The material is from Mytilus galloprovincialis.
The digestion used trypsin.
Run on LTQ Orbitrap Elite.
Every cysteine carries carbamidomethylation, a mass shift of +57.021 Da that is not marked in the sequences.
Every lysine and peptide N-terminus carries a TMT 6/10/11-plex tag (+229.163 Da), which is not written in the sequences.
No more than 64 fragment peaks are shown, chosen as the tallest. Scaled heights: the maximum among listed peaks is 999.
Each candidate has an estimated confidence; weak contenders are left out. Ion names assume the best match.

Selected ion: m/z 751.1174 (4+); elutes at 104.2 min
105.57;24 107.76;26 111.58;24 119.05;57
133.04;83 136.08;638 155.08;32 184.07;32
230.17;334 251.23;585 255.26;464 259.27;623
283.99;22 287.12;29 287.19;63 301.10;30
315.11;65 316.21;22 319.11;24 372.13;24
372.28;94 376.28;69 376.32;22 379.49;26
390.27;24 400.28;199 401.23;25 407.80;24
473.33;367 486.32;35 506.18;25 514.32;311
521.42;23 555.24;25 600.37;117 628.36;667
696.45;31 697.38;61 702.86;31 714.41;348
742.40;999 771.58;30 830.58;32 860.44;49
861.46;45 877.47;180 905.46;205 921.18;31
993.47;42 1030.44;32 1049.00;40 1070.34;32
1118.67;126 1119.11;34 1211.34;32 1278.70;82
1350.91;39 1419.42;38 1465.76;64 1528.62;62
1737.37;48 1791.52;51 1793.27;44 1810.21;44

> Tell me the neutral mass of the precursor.
3000.440 Da, calculated as (m/z − 1.00728) × 4.

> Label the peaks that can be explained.
376.28,y1+ +K
473.33,y2+ +P
830.58,y3+ +K
1118.67,y5+ +CQ
1278.70,y6+ +C
1049.00,y13++
287.19,b1+ +G
400.28,b2+ +I
514.32,b3+ +N
628.36,b4+ +N
742.40,b5+ +N
905.46,b6+ +Y
372.28,a2+
486.32,a3+
600.37,a4+
714.41,a5+
877.47,a6+
155.08,int. PG
301.10,int. CGT-H2O
315.11,int. PGC
319.11,int. CGT
372.13,int. PGCG
133.04,imm. C(cam)
136.08,imm. Y
230.17,intact tag

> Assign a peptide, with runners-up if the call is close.
GINNNYPGCGTCWCCQKPK 99%

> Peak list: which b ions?
b1, b2, b3, b4, b5 and b6.